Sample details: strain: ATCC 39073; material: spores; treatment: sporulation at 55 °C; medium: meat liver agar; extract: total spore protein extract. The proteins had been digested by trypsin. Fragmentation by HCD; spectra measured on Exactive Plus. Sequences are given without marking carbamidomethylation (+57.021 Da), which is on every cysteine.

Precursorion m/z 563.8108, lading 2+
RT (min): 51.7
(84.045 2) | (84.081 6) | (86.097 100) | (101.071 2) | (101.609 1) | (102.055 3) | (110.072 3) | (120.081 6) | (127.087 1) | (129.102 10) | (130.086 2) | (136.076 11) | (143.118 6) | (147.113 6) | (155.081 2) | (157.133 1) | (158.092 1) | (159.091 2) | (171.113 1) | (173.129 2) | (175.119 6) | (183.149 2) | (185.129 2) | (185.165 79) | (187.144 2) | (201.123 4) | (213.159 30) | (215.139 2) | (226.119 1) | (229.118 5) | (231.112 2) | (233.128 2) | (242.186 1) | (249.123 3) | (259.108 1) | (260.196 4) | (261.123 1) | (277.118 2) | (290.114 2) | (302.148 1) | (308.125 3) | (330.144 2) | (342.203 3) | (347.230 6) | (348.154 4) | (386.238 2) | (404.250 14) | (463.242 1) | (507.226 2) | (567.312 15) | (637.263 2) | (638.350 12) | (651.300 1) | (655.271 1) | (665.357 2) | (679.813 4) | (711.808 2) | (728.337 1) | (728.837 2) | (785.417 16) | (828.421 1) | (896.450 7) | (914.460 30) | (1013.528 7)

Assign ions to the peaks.
y1 147.11, y2 260.20, y3 347.23, y4 404.25, y5 567.31, y6 638.35, y7 785.42, y8 914.46, y9 1013.53, b2 213.16, b3 342.20, y1-H2O 129.10, y1-NH3 130.09, y2-H2O 242.19, y4-H2O 386.24, y8-H2O 896.45, a2 185.17, internal SL-CO 173.13, internal SL 201.12, internal VE 229.12, internal EF-CO 249.12, internal EF-H2O 259.11, internal EF 277.12, internal YGS-H2O 290.11, internal YGS 308.13, internal EFA-H2O 330.14, internal EFA 348.15, Imm-E-H2O 84.05, Imm-K-NH3 84.08, Imm-L/I 86.10, Imm-E 102.06, Imm-F 120.08, Imm-Y 136.08

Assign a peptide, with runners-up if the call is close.
1) IVEFAYGSLK (confidence 99%)

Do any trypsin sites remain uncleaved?
Count: 0.

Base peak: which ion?
Identity of m/z 86.097: Imm-L/I - the immonium ion of leucine or isoleucine.